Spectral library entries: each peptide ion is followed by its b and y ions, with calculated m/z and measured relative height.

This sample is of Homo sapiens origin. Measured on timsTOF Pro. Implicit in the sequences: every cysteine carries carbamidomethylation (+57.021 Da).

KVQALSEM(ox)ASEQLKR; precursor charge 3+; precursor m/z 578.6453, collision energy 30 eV
303.214 533 y2
416.238 533 y7++
416.298 475 y3
489.755 325 y8++
540.350 408 b5
544.357 508 y4
554.277 682 y9++
597.793 907 y10++
627.382 316 b6
654.335 325 y11++
673.399 733 y5
689.853 508 y12++
753.883 300 y13++
756.425 183 b7
760.431 999 y6
831.468 608 y7
903.460 441 b8
974.498 216 b9
978.504 316 y8
1194.578 500 y10

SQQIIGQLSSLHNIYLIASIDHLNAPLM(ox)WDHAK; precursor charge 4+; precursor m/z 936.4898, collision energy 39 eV
216.098 239 b2
344.156 999 b3
355.209 471 y3
457.241 289 b4
470.236 197 y4
570.325 767 b5
627.346 176 b6
646.852 506 b12++
656.315 345 y5
724.859 429 y12++
755.405 148 b7
882.430 514 y15++
917.949 359 y16++
955.031 232 b17++
955.521 267 b9
974.491 148 y17++
1013.487 331 y8
1084.524 77 y9
1112.565 514 y19++
1155.637 232 b11
1198.567 225 y10
1226.128 528 y21++
1292.696 70 b12
1294.658 289 y22++
1494.774 267 y26++

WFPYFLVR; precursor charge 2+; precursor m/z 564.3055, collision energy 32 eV
274.187 415 y2
387.271 555 y3
534.340 999 y4
697.403 520 y5
794.456 865 y6
941.524 304 y7

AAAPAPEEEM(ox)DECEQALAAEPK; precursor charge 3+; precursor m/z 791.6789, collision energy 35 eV
214.119 589 b3
244.166 422 y2
311.171 535 b4
373.208 309 y3
382.208 696 b5
444.245 291 y4
479.261 226 b6
515.282 999 y5
558.771 380 y10++
608.304 422 b7
623.293 280 y11++
628.366 690 y6
699.404 839 y7
737.346 345 b8
754.324 137 y13++
818.845 208 y14++
827.462 523 y8
866.389 262 b9
883.366 434 y15++
956.505 285 y9
996.414 416 y17++
1080.459 404 y19++
1116.535 131 y10
1128.451 357 b11
1245.578 59 y11
1257.494 202 b12
1360.605 297 y12
1546.567 59 b14

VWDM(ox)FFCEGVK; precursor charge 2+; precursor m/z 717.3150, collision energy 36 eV
286.155 623 b2
303.203 406 y3
401.182 594 b3
548.217 594 b4
592.276 307 y5
739.344 524 y6
886.413 109 y7
1002.385 425 b7
1033.448 366 y8
1148.475 999 y9